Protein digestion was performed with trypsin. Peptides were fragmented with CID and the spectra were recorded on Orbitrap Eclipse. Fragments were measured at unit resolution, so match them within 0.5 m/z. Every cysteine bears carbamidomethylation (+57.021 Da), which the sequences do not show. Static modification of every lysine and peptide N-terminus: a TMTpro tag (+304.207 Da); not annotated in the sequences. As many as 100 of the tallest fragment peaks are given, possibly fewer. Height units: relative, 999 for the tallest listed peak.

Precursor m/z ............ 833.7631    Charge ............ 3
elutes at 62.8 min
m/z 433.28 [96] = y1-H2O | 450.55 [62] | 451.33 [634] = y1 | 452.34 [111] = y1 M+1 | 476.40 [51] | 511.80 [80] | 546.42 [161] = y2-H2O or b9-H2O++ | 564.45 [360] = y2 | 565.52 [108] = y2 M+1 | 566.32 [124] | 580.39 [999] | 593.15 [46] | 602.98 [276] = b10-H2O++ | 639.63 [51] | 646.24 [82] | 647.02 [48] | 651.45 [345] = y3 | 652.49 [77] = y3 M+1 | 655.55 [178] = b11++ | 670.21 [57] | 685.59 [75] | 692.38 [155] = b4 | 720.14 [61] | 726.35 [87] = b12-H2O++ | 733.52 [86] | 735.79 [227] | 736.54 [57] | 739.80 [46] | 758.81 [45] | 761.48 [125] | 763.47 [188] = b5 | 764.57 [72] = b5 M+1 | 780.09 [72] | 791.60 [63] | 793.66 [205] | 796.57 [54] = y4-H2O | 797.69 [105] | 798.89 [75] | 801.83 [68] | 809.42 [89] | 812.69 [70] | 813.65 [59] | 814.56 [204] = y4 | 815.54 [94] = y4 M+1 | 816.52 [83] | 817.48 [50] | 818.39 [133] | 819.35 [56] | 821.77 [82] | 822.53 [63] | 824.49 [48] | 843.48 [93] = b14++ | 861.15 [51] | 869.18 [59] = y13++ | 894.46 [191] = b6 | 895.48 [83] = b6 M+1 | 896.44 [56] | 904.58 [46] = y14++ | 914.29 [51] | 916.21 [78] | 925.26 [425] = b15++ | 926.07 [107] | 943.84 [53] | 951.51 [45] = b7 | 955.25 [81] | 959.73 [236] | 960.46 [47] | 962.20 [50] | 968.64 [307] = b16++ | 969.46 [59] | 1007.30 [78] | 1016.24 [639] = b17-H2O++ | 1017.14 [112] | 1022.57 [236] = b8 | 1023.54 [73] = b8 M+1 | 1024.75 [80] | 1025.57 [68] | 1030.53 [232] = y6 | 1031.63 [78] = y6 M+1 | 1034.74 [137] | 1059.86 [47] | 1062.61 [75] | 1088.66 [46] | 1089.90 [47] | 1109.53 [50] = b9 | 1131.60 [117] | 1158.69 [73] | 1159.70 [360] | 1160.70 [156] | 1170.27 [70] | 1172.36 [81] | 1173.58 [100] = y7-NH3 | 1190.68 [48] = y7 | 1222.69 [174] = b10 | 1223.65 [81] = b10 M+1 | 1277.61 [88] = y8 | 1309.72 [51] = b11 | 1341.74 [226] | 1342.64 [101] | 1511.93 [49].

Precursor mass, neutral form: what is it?
First m/z − 1.00728, then × 3: 2498.267 Da.

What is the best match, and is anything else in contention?
NSSVAMGASLSCSEYSLK, 99%

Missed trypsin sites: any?
None.

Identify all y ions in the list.
y1, y2, y3, y4, y6, y7, y8, y13 and y14.

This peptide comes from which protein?
Copper homeostasis protein cutC homolog (CUTC, Q9NTM9), residues 237 to 254.